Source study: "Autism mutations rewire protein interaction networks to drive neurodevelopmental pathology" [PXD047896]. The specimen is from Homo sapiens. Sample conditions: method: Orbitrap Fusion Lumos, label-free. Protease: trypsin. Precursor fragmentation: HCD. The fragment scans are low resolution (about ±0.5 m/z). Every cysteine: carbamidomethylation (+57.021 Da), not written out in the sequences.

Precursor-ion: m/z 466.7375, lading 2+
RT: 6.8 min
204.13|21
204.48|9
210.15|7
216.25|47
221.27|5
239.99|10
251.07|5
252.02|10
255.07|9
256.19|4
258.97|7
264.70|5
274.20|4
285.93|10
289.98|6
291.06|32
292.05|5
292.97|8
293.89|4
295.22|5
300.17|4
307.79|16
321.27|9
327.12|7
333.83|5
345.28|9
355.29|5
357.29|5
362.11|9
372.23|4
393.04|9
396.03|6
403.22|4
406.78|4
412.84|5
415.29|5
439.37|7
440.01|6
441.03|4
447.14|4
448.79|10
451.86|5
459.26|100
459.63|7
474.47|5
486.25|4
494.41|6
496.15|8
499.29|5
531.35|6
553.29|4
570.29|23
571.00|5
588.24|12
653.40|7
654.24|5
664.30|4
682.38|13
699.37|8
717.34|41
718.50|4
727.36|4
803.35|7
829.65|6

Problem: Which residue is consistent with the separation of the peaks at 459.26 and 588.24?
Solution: The interval measures 128.98 and matches glutamate (E), residue mass 129.04.

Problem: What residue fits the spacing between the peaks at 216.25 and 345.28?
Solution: The peaks are 129.03 apart, matching glutamate (E) with residue mass 129.04.

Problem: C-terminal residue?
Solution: Lysine (K)

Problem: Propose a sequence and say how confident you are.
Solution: SKEEPASGK
Probability correct: 99%
Alternative assignments: none in contention

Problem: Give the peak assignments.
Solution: 204.13 y2; 216.25 b2; 274.20 y3-NH3; 291.06 y3; 327.12 b3-H2O; 345.28 b3; 362.11 y4; 459.26 y5; 553.29 b5-H2O; 570.29 y6-H2O; 588.24 y6; 699.37 y7-H2O; 717.34 y7; 718.50 y7 13C

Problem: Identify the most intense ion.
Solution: m/z 459.26 is identified as y5, representing the last 5 residues (PASGK), charge 1+.

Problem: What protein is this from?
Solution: Eukaryotic translation initiation factor 4E transporter (EIF4ENIF1, Q9NRA8), residues 712 to 720.